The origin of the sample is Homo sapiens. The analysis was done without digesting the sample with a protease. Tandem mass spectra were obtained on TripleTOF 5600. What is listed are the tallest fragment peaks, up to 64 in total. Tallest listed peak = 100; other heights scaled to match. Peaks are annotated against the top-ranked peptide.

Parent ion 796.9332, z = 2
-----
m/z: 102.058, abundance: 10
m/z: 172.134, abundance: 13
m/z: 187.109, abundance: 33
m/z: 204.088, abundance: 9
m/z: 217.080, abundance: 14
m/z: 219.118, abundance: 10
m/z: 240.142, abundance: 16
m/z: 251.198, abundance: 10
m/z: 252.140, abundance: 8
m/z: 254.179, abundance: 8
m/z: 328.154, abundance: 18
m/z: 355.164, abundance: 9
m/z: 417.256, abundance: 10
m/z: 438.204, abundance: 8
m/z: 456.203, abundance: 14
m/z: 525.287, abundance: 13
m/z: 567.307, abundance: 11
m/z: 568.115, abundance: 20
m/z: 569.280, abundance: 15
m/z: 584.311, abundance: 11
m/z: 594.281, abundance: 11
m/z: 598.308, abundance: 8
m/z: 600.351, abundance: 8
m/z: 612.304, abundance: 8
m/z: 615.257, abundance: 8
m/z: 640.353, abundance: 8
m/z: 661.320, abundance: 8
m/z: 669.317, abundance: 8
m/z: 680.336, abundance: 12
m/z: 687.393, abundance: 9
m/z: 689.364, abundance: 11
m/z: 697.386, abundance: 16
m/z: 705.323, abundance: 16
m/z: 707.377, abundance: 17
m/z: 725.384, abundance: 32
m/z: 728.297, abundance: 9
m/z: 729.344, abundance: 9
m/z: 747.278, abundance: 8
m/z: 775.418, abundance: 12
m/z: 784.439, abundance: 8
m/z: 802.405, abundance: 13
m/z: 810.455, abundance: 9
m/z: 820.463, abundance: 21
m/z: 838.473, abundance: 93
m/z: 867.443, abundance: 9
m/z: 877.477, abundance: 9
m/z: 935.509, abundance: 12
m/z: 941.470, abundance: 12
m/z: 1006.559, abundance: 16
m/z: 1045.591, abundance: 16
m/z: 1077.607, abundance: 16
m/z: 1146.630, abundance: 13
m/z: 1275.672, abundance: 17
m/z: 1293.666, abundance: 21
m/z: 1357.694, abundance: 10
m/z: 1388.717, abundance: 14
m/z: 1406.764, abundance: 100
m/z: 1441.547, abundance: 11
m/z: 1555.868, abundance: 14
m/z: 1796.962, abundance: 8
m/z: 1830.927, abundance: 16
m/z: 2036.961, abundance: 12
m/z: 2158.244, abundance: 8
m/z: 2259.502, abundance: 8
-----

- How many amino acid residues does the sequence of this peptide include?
  It contains 17 residues.

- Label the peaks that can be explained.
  [(187.109, "y2"), (567.307, "b6"), (725.384, "b8"), (838.473, "b9"), (935.509, "b10"), (1006.559, "b11"), (1077.607, "b12"), (1293.666, "b14"), (1406.764, "b15"), (569.280, "y6-H2O"), (707.377, "b8-H2O"), (820.463, "b9-H2O"), (1146.630, "b13-H2O"), (1275.672, "b14-H2O"), (1388.717, "b15-H2O"), (697.386, "a8"), (217.080, "internal-SE"), (456.203, "internal-PAASE"), (102.058, "immonium E")]

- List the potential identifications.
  {"LPPGTTGTLPAASELPA": "98%"}

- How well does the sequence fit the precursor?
  Calculated m/z: 796.9301; error: +3.8 ppm.